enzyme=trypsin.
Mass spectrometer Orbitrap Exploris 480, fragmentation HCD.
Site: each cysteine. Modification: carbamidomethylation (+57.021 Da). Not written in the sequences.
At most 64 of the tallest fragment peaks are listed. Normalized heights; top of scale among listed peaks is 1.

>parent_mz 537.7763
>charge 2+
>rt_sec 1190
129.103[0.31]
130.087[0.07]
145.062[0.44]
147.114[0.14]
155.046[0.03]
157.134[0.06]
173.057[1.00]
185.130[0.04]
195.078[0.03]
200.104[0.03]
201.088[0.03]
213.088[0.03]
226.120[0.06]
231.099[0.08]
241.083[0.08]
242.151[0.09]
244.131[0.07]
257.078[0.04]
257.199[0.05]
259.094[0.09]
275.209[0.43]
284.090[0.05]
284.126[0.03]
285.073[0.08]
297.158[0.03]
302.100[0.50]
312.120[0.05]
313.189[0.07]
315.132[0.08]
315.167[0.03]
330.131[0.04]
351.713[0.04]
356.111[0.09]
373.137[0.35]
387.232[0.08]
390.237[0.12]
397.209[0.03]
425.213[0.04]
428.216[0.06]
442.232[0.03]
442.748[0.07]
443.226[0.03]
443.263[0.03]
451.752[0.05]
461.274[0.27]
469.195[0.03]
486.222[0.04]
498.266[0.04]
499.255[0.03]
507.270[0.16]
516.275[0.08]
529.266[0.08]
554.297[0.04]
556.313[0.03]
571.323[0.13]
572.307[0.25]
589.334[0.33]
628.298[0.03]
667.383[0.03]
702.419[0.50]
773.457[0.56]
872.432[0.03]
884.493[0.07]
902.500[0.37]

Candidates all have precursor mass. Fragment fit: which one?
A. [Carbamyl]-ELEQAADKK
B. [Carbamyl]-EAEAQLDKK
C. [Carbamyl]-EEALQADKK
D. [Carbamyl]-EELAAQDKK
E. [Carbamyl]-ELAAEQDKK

Result: C, [Carbamyl]-EEALQADKK. For the b and y ions, the match counts are 7 for A, 9 for B, 15 for C, 11 for D and 7 for E.

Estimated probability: 90%
Ion assignments: y1 at 147.114 | y2 at 275.209 | y3 at 390.237 | y4 at 461.274 | y5 at 589.334 | y6 at 702.419 | y6(2+) at 351.713 | y7 at 773.457 | y7(2+) at 387.232 | y8 at 902.500 | y8(2+) at 451.752 | b1 at 173.057 | b2 at 302.100 | b3 at 373.137 | b4 at 486.222 | y1-H2O at 129.103 | y1-NH3 at 130.087 | y2-H2O at 257.199 | y4-H2O at 443.263 | y5-H2O at 571.323 | y5-NH3 at 572.307 | y8-H2O at 884.493 | y8-H2O(2+) at 442.748 | b2-H2O at 284.090 | a1 at 145.062 | p-NH3(2+) at 529.266 | AL-CO internal at 157.134 | AL internal at 185.130 | QA internal at 200.104 | EA internal at 201.088 | LQ internal at 242.151 | DK internal at 244.131 | ALQ internal at 313.189 | QAD internal at 315.132 | ADK internal at 315.167 | LQAD internal at 428.216 | EALQ internal at 442.232 | QADK internal at 443.226